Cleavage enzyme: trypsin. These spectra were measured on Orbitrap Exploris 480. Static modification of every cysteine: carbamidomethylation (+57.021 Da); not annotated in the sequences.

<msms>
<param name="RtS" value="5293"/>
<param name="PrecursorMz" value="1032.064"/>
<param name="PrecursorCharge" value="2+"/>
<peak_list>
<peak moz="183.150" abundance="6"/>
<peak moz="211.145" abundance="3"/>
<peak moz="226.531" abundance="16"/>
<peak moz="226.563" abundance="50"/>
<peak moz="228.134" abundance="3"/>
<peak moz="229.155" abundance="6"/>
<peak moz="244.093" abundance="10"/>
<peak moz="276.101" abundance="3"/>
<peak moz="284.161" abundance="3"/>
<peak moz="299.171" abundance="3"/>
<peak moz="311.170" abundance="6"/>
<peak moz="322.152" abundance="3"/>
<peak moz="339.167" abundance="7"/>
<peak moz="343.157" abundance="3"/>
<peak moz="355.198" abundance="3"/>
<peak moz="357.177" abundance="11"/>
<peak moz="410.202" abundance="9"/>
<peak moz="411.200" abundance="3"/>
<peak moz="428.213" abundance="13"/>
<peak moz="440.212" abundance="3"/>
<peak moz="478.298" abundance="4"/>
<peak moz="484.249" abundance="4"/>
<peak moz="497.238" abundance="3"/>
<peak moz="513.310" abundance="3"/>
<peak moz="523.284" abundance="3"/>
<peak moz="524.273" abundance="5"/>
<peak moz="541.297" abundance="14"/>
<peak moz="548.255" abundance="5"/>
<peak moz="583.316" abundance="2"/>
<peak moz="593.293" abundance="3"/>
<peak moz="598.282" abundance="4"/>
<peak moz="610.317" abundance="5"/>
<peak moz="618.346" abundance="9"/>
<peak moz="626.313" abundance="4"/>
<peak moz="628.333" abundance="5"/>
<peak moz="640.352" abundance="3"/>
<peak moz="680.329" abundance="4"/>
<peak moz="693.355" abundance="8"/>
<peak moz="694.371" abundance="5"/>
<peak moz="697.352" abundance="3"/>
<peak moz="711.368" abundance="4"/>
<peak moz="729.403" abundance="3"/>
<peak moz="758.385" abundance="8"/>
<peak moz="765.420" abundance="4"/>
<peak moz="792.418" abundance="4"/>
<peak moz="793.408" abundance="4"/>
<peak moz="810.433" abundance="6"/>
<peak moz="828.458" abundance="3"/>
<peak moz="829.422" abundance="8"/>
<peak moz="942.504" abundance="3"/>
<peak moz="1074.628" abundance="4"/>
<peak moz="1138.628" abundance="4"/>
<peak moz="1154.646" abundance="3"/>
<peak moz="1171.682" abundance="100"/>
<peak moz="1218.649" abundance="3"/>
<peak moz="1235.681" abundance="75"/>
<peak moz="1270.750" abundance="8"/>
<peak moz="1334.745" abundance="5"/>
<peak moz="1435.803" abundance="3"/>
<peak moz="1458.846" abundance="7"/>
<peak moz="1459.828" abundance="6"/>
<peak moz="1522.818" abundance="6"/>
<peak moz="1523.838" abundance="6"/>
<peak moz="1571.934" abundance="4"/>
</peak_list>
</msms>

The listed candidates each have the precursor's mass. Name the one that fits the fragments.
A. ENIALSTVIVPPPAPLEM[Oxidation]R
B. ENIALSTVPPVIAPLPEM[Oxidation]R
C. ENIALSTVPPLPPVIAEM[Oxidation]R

Option B. Matched fragment ions of the b and y series: 13 for A, 17 for B and 13 for C.

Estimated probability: 99%
Fragment assignments:
1171.68: y11-CH4SO
1235.68: y11
541.30: b5
428.21: b4
357.18: b3
244.09: b2
618.35: y11²⁺
410.20: b4-H2O
758.39: y6
829.42: y7
1270.75: y12-CH4SO
339.17: b3-H2O
810.43: b8-H2O
1522.82: y14
183.15: int(PL-CO)
524.27: b5-NH3
610.32: b6-H2O
1334.75: y12
628.33: b6
548.26: y4
711.37: b7-H2O
478.30: int(PPVIA)
765.42: y7-CH4SO
1138.63: y10
484.25: y4-CH4SO
1074.63: y10-CH4SO
299.17: int(NIA)
523.28: b5-H2O
1435.80: y13
211.15: int(PL)
228.13: int(NI)
828.46: b8
1218.65: y11-NH3
322.15: y2
942.50: y8